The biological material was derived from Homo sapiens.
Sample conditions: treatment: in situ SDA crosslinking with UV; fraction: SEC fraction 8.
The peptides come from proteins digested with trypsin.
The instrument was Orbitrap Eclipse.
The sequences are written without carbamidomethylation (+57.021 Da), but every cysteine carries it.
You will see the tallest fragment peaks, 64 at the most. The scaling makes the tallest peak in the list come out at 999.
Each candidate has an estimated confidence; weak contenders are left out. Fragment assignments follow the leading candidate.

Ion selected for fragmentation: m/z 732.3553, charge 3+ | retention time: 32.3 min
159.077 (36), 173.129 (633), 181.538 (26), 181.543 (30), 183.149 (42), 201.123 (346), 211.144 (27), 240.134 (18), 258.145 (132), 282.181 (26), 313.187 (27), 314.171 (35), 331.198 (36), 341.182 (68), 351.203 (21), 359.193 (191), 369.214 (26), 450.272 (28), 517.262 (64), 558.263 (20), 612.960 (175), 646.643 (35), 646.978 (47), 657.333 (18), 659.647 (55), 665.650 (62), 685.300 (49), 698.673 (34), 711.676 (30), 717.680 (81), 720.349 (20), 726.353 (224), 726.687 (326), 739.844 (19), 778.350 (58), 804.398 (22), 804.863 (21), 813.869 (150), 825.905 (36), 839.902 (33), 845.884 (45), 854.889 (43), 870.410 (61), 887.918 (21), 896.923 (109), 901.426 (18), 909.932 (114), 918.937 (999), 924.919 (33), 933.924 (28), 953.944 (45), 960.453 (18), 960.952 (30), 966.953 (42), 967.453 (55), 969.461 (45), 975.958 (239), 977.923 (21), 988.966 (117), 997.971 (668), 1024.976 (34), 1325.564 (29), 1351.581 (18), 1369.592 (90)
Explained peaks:
m/z 159.077: internal GT
m/z 173.129: a2
m/z 183.149: internal PI-CO
m/z 201.123: b2
m/z 211.144: internal PI
m/z 240.134: b3-H2O
m/z 258.145: b3
m/z 282.181: internal PIA
m/z 331.198: a4
m/z 341.182: b4-H2O
m/z 359.193: b4
m/z 369.214: internal GTPI
m/z 646.643: y20+++
m/z 646.978: y20+++ isotope
m/z 665.650: y21+++
m/z 685.300: y14++
m/z 698.673: y22+++
m/z 726.353: parent-H2O+++
m/z 726.687: parent-NH3+++
m/z 778.350: y16++
m/z 804.863: y17-H2O++
m/z 813.869: y17++
m/z 870.410: y18++
m/z 909.932: y19-H2O++
m/z 918.937: y19++
m/z 960.453: y20-H2O++
m/z 960.952: y20-NH3++
m/z 969.461: y20++
m/z 988.966: y21-H2O++
m/z 997.971: y21++
m/z 1351.581: y14-H2O
m/z 1369.592: y14
Sequence: TVGTPIASVPGSTNTGTVPGSEK with a calcium ion in place of two protons (+37.947 Da); the site is not settled
Assignment confidence: low